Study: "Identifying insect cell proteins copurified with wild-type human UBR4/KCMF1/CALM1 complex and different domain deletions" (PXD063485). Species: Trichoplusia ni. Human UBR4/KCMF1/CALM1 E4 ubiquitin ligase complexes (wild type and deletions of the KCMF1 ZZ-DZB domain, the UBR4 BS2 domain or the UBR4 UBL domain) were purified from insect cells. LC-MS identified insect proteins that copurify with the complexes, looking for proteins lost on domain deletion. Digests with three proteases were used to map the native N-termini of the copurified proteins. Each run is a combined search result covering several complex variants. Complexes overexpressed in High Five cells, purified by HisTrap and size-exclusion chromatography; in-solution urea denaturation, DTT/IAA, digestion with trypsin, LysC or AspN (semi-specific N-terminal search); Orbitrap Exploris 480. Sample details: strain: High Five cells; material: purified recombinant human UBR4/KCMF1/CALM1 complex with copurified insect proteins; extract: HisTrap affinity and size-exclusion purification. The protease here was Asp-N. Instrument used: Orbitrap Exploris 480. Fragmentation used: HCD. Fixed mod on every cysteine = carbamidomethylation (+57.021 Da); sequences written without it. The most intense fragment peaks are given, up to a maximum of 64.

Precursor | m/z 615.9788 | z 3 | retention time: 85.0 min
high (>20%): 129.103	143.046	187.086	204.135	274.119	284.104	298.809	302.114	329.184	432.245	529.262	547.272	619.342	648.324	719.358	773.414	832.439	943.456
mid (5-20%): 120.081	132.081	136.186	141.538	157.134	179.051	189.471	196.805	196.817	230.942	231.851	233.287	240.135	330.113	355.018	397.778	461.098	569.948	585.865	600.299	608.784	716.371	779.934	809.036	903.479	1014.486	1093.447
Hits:
* DWIAEKEAALATDDLGK (very strong)
Molecular formula: C81H128N20O29; Error: -0.6 ppm; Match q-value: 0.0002; Source protein: Spectrin alpha chain isoform X1 (LOC113494614, A0A7E5VKL6); Position in protein: 1195-1211; Organism: Trichoplusia ni; Measured neutral mass: 1844.915 Da
Matched peaks:
mz,ion
129.103,y1-18
204.135,y2
274.119,a2
284.104,b2-18
302.114,b2
329.184,int AEK
432.245,y4
529.262,y5-18
547.272,y5
648.324,y6
716.371,y14^2
719.358,y7
832.439,y8
903.479,y9
943.456,b8
1014.486,b9